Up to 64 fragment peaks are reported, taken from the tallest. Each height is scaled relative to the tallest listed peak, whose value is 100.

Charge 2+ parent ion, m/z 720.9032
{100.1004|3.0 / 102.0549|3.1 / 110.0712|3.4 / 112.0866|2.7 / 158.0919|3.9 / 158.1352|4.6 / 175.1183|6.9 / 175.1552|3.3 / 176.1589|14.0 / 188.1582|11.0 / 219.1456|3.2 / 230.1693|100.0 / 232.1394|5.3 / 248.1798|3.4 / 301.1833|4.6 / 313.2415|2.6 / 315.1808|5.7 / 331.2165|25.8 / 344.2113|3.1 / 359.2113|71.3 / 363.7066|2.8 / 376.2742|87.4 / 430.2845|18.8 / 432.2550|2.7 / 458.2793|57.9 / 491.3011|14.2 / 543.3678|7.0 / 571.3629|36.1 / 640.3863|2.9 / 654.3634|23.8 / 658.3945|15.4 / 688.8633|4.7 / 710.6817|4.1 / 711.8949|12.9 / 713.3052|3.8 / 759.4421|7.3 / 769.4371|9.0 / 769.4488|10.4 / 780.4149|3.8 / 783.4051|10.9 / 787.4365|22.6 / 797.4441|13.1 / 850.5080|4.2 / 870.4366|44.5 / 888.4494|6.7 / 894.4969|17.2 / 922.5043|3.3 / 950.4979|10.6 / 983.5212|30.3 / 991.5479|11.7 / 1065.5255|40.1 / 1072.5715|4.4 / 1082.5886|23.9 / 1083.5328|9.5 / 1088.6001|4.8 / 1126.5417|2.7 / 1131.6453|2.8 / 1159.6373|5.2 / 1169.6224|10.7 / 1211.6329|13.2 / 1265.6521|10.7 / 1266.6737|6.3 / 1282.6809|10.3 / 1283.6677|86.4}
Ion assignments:
mz,ion
102.0549,immonium E
230.1693,whole tag
331.2165,a1
359.2113,b1
376.2742,y1
430.2845,a2
458.2793,b2
491.3011,y2
543.3678,a3
571.3629,b3
640.3863,b4-H2O
654.3634,y3
658.3945,b4
711.8949,parent-H2O++
759.4421,a5
783.4051,y4
787.4365,b5
870.4366,y5
922.5043,a6
950.4979,b6
983.5212,y6
1065.5255,b7
1082.5886,y7
Peptide: [+229.1629]-EVISEYDK[+229.1629], firm, 99%
Modifications: a TMT 6/10/11-plex tag on the N-terminus and a TMT 6/10/11-plex tag on K8
Formula: C59[13C]8H107N11[15N]2O21
Calculated monoisotopic mass: 1439.7914 Da
Precursor mass error: +0.3 ppm
Intensity explained: 66%
Bonds covered: 7 of 7
From protein: Uncharacterized protein (NEMVEDRAFT_v1g167354, A7S7E1)
Taxon: Nematostella vectensis
Measured neutral mass: 1439.792 Da

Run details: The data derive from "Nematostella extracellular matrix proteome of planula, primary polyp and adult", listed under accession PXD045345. Taxon: Nematostella vectensis. Recorded for this sample: material: decellularized mesoglea (extracellular matrix). The digestion used trypsin. Instrument: Q Exactive.